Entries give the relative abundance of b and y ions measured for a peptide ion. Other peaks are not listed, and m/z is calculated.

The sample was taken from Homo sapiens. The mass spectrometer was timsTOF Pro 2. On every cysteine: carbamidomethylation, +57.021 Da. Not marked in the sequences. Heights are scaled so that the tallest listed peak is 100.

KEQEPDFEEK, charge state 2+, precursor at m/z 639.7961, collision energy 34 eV
(764.35 100) [y6]
(727.33 95) [b6]
(276.16 90) [y2]
(258.14 82) [b2]
(1150.49 75) [y9]
(667.29 66) [y5]
(515.25 51) [b4]
(1021.45 41) [y8]
(1132.48 32) [b9]

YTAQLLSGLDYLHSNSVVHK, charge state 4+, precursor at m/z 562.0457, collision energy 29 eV
(777.41 100) [b7]
(284.17 86) [y2]
(891.48 76) [y16++]
(649.83 68) [y11++]
(454.24 67) [y8++]
(778.40 66) [y14++]
(464.21 62) [b4]
(834.94 57) [y15++]
(734.88 54) [y13++]
(706.37 53) [y12++]
(336.16 51) [b3]
(577.30 48) [b5]
(1183.62 48) [y10]
(383.24 46) [y3]
(342.20 44) [y6++]
(907.47 34) [y8]
(1020.56 28) [y9]
(770.42 26) [y7]

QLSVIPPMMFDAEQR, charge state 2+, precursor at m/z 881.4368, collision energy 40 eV
(541.33 100) [b5]
(428.25 49) [b4]
(242.15 34) [b2]
(329.18 34) [b3]
(638.39 29) [b6]
(503.26 25) [y4]
(1221.54 24) [y10]
(896.39 14) [y7]
(1124.49 11) [y9]
(1433.69 10) [y12]

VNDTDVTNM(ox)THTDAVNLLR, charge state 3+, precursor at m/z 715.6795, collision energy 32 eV
(329.15 100) [b3]
(700.85 92) [y12++]
(519.79 81) [y9++]
(751.38 71) [y13++]
(966.46 69) [y17++]
(545.22 65) [b5]
(430.19 64) [b4]
(800.91 62) [y14++]
(515.33 60) [y4]
(644.29 60) [b6]
(858.42 58) [y15++]
(1023.48 55) [y18++]
(908.95 54) [y16++]
(800.46 45) [y7]
(685.44 42) [y6]
(1038.57 42) [y9]
(1531.63 39) [b14]
(730.80 27) [b13++]